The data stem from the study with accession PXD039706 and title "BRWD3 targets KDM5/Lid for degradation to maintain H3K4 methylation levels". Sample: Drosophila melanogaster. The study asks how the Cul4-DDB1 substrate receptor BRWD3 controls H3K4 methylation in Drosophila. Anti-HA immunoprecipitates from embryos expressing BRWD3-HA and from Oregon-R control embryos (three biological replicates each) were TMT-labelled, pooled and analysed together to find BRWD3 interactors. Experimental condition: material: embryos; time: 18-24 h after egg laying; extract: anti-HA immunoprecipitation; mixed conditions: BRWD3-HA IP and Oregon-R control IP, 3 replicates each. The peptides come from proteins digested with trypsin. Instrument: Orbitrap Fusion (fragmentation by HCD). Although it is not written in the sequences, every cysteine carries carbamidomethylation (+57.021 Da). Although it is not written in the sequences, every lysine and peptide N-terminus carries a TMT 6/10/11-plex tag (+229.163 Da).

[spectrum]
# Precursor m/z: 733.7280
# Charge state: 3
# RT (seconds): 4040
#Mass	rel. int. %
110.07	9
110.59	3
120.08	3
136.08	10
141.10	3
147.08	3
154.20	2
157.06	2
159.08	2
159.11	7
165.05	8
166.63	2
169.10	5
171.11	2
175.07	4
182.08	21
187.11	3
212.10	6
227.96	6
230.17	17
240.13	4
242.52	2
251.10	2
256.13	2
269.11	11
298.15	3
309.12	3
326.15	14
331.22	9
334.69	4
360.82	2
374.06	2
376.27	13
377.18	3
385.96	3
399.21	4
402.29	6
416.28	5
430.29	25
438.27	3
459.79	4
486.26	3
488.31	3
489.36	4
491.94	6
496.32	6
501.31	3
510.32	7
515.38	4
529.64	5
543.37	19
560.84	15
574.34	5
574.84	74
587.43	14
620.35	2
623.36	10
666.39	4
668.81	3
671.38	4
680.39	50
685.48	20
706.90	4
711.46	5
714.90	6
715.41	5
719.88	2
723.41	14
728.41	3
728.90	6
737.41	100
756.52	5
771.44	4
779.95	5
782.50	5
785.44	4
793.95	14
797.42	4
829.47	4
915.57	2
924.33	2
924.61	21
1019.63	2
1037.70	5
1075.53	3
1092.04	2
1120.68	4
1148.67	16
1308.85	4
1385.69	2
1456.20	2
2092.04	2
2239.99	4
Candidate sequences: {"KPFSTEPNNLASVSSY": 0.99}
Calculated mass: 2198.1625 Da; Mass error: -0.1 ppm; Intensity explained: 57%; Backbone bonds with an ion: 12 of 15; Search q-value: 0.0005; Neutral mass: 2198.162 Da; Specificity: one end was not made by the enzyme; Residues whose order the peaks leave open: P2-F3, S12-S14
Peak assignments: 120.08 -> imm F, 136.08 -> imm Y, 147.08 -> internal SS-CO, 157.06 -> internal SS-H2O, 159.08 -> internal AS, 159.11 -> internal SV-CO, 169.10 -> internal SV-H2O, 175.07 -> internal SS, 182.08 -> y1, 187.11 -> internal SV, 212.10 -> internal PN, 230.17 -> tag ion, 251.10 -> y2-H2O, 269.11 -> y2, 326.15 -> internal PNN, 416.28 -> b3 2+, 459.79 -> b4 2+, 501.31 -> b5-H2O 2+, 510.32 -> b5 2+, 574.84 -> b6 2+, 587.43 -> b1, 623.36 -> b7 2+, 671.38 -> b8-H2O 2+, 680.39 -> b8 2+, 728.41 -> b9-H2O 2+, 728.90 -> b9-NH3 2+, 737.41 -> b9 2+, 785.44 -> b10-NH3 2+, 793.95 -> b10 2+, 829.47 -> b11 2+, 1019.63 -> b5, 1120.68 -> a6, 1148.67 -> b6